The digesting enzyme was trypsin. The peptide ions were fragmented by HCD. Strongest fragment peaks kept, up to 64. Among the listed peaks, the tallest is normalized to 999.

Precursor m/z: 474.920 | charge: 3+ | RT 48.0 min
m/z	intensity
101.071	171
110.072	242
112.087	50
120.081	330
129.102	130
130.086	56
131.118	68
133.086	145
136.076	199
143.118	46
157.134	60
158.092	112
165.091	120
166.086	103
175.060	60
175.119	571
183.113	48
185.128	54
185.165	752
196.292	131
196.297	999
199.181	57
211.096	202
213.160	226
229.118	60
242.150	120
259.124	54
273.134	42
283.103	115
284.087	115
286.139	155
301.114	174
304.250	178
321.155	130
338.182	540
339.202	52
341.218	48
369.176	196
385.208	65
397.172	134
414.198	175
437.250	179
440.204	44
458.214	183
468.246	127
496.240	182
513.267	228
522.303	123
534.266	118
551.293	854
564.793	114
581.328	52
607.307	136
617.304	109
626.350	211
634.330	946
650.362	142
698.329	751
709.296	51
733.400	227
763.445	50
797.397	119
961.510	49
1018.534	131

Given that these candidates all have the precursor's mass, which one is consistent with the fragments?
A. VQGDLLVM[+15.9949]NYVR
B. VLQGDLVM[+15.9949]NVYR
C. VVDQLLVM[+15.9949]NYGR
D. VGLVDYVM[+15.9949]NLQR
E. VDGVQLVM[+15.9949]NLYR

VLQGDLVM[+15.9949]NVYR, choice B.

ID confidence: almost certain, 99%
Annotation: 634.330 is y5-CH4SO; 551.293 is y4; 185.165 is a2; 698.329 is y5; 175.119 is y1; 338.182 is y2; 513.267 is b5; 733.400 is y6-CH4SO; 213.160 is b2; 626.350 is b6; 136.076 is Y immonium; 496.240 is b5-NH3; 437.250 is y3; 414.198 is int. LQGD; 301.114 is int. QGD; 101.071 is Q immonium; 286.139 is int. GDL; 1018.534 is y9-CH4SO; 321.155 is y2-NH3; 242.150 is int. LQ; 797.397 is y6; 534.266 is y4-NH3; 158.092 is y1-NH3; 385.208 is int. GDLV; 229.118 is int. DL; 112.087 is R-NH3 immonium; 961.510 is y8-CH4SO; 341.218 is b3